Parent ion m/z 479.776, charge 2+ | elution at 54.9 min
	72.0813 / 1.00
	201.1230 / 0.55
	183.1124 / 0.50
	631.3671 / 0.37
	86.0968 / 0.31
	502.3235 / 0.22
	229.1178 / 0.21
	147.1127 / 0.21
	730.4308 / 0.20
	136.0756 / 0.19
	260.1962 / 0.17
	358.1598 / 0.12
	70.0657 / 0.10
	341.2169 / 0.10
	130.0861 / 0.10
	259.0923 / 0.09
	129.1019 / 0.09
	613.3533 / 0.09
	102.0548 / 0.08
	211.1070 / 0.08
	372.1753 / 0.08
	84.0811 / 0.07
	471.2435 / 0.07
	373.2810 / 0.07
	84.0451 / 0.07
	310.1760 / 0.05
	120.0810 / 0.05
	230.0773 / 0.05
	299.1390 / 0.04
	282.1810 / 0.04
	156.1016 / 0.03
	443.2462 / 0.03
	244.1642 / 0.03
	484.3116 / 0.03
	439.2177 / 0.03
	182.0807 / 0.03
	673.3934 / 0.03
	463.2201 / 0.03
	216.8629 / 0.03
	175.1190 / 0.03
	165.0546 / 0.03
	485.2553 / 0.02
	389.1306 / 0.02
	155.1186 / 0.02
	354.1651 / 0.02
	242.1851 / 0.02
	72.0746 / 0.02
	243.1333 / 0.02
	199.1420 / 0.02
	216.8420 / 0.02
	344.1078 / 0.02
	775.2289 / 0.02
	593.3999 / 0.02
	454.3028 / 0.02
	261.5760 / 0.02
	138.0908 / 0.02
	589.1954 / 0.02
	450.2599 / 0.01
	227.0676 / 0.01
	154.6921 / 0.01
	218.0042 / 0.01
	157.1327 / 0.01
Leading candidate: EVVEEIIK (confident, 99%)
Formula: C43H75N9O15; From protein: 4-hydroxy-4-methyl-2-oxoglutarate aldolase (PANT1444_LOCUS11995, A0A7S0EUQ9); Protein positions: 229-236
Matched peaks: immonium V (72.0813) | immonium E-H2O (84.0451) | immonium K-NH3 (84.0811) | immonium L/I (86.0968) | a1 (102.0548) | y1-H2O (129.1019) | y1-NH3 (130.0861) | y1 (147.1127) | internal-VV (199.1420) | a2 (201.1230) | b2-H2O (211.1070) | b2 (229.1178) | y2-H2O (242.1851) | internal-EI (243.1333) | internal-EE (259.0923) | y2 (260.1962) | b3-H2O (310.1760) | internal-EEI-H2O (354.1651) | internal-VEE (358.1598) | internal-EEI (372.1753) | y3 (373.2810) | b4-H2O (439.2177) | internal-VEEI (471.2435) | y4-H2O (484.3116) | y4 (502.3235) | y5-H2O (613.3533) | y5 (631.3671) | y6 (730.4308)

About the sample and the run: Recorded for this sample: method: Q Exactive HF. Digested with trypsin. Spectra were acquired by HCD fragmentation.